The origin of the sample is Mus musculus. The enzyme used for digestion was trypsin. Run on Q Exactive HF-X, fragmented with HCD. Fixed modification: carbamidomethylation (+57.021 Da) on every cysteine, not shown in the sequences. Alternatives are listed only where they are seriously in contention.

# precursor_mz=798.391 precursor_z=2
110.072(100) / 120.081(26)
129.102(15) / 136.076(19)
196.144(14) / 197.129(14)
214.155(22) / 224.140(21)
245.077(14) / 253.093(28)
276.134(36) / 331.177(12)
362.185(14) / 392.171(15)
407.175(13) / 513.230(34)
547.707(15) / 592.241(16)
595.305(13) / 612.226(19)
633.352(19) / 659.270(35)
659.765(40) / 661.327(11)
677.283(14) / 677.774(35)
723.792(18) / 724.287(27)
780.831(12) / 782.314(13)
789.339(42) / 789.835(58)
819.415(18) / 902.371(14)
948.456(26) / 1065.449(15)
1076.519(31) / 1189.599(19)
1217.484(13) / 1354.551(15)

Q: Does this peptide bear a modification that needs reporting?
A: No, none.

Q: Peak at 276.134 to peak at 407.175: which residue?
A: A difference of 131.041 is observed; it matches methionine (M), residue mass 131.040.

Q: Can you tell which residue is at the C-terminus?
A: Residue: arginine (R).

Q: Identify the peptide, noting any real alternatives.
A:
  AGFMLQEADKLGCR [almost certain]

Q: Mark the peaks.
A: 120.081 is imm F, 276.134 is b3, 392.171 is y3, 407.175 is b4, 595.305 is y10++, 633.352 is y5, 819.415 is y7, 948.456 is y8, 1076.519 is y9, 1189.599 is y10

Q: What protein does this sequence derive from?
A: Plastin-1 (Pls1, Q3V0K9), residues 336 to 349.

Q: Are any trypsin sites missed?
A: It contains 1, located after K10.

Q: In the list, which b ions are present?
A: b3 and b4.